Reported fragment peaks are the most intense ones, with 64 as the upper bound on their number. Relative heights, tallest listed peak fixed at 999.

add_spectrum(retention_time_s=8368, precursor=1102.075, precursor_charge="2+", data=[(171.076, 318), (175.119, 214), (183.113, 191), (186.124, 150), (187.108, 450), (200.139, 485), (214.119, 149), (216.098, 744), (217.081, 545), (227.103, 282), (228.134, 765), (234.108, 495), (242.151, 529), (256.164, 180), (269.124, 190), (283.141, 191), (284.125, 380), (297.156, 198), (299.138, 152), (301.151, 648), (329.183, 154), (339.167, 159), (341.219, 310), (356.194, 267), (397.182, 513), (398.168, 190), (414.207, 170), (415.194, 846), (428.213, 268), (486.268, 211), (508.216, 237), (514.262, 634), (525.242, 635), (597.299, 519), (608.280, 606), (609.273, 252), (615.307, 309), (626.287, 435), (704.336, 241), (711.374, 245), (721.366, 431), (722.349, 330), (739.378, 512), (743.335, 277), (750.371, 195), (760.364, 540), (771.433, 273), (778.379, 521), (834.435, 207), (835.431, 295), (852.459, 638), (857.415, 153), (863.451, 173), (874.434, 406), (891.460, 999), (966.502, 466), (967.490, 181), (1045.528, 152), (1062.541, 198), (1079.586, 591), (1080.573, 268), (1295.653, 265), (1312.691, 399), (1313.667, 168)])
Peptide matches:
  (+58.01)-NKNVTYLPGNQQTLLNLQS, very low
  NK(+58.01)NVTYLPGNQQTLLNLQS, very low
Marked peaks under the best match: 891.460 b7, 415.194 b3, 228.134 LN internal, 216.098 y2-H2O, 301.151 b2, 525.242 PGNQQ internal, 514.262 b4, 217.081 y2-NH3, 760.364 b6-H2O, 242.151 LQ internal, 778.379 b6, 597.299 b5-H2O, 397.182 b3-H2O, 234.108 y2, 200.139 LN-CO internal, 626.287 PGNQQT internal, 874.434 b7-NH3, 1312.691 y12, 284.125 b2-NH3, 341.219 LLN internal, 615.307 b5, 771.433 y7-NH3, 356.194 NLQ internal, 1295.653 y12-NH3, 486.268 a4, 750.371 b13-NH3 2+, 283.141 b2-H2O, 398.168 b3-NH3, 269.124 PGN internal, 863.451 b15-NH3 2+, 329.183 y3-H2O, 1045.528 b9, 186.124 NV-CO internal, 214.119 NV internal

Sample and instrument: Species in the dataset: Caenorhabditis elegans and Homo sapiens. Proteins were cut into peptides with trypsin. The measurements used Q Exactive HF as the mass spectrometer and HCD for fragmentation.